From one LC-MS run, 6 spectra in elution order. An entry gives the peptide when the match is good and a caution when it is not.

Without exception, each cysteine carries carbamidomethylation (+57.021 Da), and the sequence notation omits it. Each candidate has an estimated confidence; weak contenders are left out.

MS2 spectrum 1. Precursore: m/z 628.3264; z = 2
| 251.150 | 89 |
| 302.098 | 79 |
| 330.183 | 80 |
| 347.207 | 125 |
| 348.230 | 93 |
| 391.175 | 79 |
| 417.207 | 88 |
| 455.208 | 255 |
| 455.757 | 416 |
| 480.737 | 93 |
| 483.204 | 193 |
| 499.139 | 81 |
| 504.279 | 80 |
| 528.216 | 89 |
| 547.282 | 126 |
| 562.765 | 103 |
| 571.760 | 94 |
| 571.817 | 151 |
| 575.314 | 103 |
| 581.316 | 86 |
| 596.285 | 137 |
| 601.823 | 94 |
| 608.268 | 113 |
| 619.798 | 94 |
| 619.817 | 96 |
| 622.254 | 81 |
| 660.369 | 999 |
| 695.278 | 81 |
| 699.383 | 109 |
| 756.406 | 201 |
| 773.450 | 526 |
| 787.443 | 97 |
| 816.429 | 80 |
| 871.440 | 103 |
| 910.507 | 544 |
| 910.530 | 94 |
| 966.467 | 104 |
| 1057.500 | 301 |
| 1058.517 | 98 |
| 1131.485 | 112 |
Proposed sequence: DVMHIIAETAR
Est. probability: 0.99
Could also be: none
Cleavages seen: 5 of 10; Residues whose order the peaks leave open: D1-M3, A7-E8, T9-R11
Matched peaks: 347.21 = y3 +TAR; 547.28 = y5 +AE; 660.37 = y6 +I; 773.45 = y7 +I; 910.51 = y8 +H; 455.76 = y8^2; 483.20 = b4; 596.29 = b5 +I; 455.21 = a4; 619.82 = parent-NH3^2; 251.15 = int HI

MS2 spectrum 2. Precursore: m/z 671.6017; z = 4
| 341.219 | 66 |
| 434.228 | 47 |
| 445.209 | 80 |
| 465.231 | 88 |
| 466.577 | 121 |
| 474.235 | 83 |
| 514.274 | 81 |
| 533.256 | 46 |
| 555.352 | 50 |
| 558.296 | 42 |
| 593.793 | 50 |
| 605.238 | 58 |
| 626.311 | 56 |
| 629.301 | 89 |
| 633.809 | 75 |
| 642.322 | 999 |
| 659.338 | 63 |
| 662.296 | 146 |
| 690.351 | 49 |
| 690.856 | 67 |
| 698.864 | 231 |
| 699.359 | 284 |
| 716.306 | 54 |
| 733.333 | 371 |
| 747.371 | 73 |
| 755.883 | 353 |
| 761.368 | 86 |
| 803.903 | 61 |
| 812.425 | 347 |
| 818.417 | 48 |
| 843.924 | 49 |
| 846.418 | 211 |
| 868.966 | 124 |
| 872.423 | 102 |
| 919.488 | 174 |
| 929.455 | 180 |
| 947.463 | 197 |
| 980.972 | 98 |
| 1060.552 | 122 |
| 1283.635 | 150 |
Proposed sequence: KCPFEAITIINLPSNLDKDTTHR
Est. probability: 0.99
Could also be: none
Cleavages seen: 13 of 22; Residues whose order the peaks leave open: K1-F4, S14-L16, D17-K18, T20-R23
Matched peaks: 514.27 = y4; 629.30 = y5 +D; 872.42 = y7 +DK; 593.79 = y10^2 +SNL; 1283.64 = y11 +P; 642.32 = y11^2; 698.86 = y12^2 +L; 755.88 = y13^2 +N; 812.43 = y14^2 +I; 868.97 = y15^2 +I; 919.49 = y16^2 +T; 533.26 = b4; 662.30 = b5 +E; 733.33 = b6 +A; 846.42 = b7 +I; 947.46 = b8 +T; 474.24 = b8^2; 1060.55 = b9 +I; 633.81 = y11-NH3^2; 690.35 = y12-NH3^2; 747.37 = y13-NH3^2; 716.31 = b6-NH3; 929.46 = b8-H2O; 465.23 = b8-H2O^2; 818.42 = a7; 341.22 = int IIN; 445.21 = int PFEA; 558.30 = int PFEAI; 659.34 = int PFEAIT; 690.86 = y12-NH3^2 M+1

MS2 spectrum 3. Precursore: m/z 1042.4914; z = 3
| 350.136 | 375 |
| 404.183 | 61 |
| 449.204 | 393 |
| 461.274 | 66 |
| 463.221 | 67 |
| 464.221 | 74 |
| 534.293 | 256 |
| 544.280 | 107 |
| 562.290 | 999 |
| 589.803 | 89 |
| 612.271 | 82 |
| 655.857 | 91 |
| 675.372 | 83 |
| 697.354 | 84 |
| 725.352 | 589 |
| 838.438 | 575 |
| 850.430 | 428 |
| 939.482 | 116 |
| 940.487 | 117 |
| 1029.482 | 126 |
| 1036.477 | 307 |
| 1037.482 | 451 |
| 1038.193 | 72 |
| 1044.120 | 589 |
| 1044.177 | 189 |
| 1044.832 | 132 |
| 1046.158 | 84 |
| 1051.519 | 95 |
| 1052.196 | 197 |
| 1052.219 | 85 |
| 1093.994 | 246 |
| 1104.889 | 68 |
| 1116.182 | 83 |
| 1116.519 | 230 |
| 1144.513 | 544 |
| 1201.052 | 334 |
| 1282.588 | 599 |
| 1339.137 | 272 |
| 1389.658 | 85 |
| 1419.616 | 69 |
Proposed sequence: GYEVLYLTDPVDQYCM(+15.99)QSLPEFEGKK
Est. probability: 0.85
Could also be: none
Cleavages seen: 8 of 25; Residues whose order the peaks leave open: G1-E3, P10-F22, E23-K26
Matched peaks: 461.27 = y4; 1036.48 = y17^2; 1093.99 = y18^2 +D; 1144.51 = y19^2 +T; 1201.05 = y20^2 +L; 1282.59 = y21^2 +Y; 1339.14 = y22^2 +L; 350.14 = b3 +GYE; 449.20 = b4 +V; 562.29 = b5 +L; 725.35 = b6 +Y; 838.44 = b7 +L; 939.48 = b8 +T; 544.28 = b5-H2O; 534.29 = a5; 697.35 = a6; 940.49 = b8 M+1

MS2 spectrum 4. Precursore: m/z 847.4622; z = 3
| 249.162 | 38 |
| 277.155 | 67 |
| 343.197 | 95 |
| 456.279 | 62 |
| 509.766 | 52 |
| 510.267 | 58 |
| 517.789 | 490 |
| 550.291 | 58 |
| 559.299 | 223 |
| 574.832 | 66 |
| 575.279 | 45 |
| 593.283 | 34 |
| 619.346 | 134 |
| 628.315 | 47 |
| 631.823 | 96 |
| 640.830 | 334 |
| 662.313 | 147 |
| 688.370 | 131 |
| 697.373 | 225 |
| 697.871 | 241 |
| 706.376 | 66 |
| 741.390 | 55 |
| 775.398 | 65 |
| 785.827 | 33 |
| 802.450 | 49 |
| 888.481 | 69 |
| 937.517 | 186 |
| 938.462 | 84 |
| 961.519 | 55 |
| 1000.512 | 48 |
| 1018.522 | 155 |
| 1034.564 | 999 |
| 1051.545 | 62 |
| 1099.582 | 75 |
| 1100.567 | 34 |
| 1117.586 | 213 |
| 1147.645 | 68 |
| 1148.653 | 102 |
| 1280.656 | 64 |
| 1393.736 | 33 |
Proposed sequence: QTIIYSPTGGVYILPPVINFYGK
Est. probability: 0.50
Could also be: QTIIYSPTGGVYIIPPVINFYGK, probability 0.50
These differ only by I and L, which have the same mass.
Matched peaks (top candidate): 628.32 = y5; 741.39 = y6 +I; 937.52 = y8 +PV; 1034.56 = y9 +P; 517.79 = y9^2; 1147.65 = y10 +L; 961.52 = y18^2; 1099.58 = y20^2 +IY; 343.20 = b3 +QTI; 456.28 = b4 +I; 619.35 = b5 +Y; 706.38 = b6 +S; 1018.52 = b10; 1117.59 = b11 +V; 1280.66 = b12 +Y; 1393.74 = b13 +I; 688.37 = b6-H2O; 1000.51 = b10-H2O; 1100.57 = b11-NH3; 249.16 = int IY-CO; 277.16 = int IY; 575.28 = int PTGGVY

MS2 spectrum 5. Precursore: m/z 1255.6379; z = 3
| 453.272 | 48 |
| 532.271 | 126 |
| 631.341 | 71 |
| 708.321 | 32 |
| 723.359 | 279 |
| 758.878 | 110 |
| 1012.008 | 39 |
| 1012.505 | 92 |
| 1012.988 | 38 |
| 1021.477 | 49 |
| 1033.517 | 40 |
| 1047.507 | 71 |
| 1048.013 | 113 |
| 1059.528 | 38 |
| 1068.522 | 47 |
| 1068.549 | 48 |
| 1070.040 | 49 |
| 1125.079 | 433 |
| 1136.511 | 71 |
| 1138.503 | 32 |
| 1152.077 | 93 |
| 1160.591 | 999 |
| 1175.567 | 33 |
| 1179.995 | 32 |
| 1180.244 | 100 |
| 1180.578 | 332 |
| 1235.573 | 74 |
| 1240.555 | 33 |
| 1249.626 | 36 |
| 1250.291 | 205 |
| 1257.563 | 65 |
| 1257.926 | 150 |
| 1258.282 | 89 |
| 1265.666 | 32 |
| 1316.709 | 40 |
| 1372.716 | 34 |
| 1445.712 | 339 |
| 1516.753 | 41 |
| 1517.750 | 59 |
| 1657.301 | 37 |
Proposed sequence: LLPEPQNGSHLEILESYTNLAPIVDMCVVDLER
Est. probability: 0.90
Could also be: none
Cleavages seen: 11 of 32; Residues whose order the peaks leave open: P3-E4, P5-E15, S16-N19, P22-I23, M26-V28, D30-R33
Matched peaks: 532.27 = y4; 631.34 = y5 +V; 1021.48 = y8 +MCV; 1136.51 = y9 +D; 1235.57 = y10 +V; 1445.71 = y12 +PI; 723.36 = y12^2; 1516.75 = y13 +A; 758.88 = y13^2; 1048.01 = y18^2; 1180.24 = y31^3; 453.27 = b4; 1068.52 = b19^2; 1125.08 = b20^2 +L; 1160.59 = b21^2 +A; 1265.67 = b23^2 +PI; 1372.72 = b25^2 +VD; 1059.53 = b19-H2O^2; 1152.08 = b21-NH3^2; 1249.63 = parent-H2O^3; 1180.58 = y31^3 M+1; 1517.75 = y13 M+1

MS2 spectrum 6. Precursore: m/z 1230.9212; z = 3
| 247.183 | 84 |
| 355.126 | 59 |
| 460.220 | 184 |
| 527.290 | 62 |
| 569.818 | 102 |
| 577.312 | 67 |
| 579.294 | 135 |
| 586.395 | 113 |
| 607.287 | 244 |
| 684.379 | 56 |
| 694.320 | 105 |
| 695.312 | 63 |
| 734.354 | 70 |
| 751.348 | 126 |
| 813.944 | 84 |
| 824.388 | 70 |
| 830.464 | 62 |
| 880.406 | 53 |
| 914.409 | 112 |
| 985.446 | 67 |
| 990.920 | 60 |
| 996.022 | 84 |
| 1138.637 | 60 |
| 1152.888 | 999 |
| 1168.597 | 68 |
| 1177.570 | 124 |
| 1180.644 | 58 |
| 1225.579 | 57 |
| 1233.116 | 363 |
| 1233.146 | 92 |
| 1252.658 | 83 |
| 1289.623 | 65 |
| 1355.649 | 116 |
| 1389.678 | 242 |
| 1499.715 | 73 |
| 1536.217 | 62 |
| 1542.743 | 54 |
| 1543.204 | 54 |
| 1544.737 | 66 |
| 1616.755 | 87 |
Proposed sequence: YAPQFSGYAQQDSQEFMSFLLDGLHEDLNLVK
Est. probability: 0.90
Could also be: none
Cleavages seen: 12 of 31; Residues whose order the peaks leave open: Y1-A2, P3-Q4, Q11-E15, F16-L21, D22-H25, E26-D27, L28-K32
Matched peaks: 586.40 = y5; 830.46 = y7 +ED; 1252.66 = y11; 996.02 = y17^2; 1289.62 = y22^2; 1542.74 = y27^2; 1152.89 = y30^3 +PQF; 460.22 = b4; 607.29 = b5 +F; 694.32 = b6 +S; 751.35 = b7 +G; 914.41 = b8 +Y; 985.45 = b9 +A; 579.29 = a5

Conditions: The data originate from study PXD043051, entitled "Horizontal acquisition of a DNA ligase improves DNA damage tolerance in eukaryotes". Taxon: Adineta vaga. Sample details: material: whole animal soluble protein extract. Peptides were produced with trypsin as the protease. The instrument used was timsTOF Pro.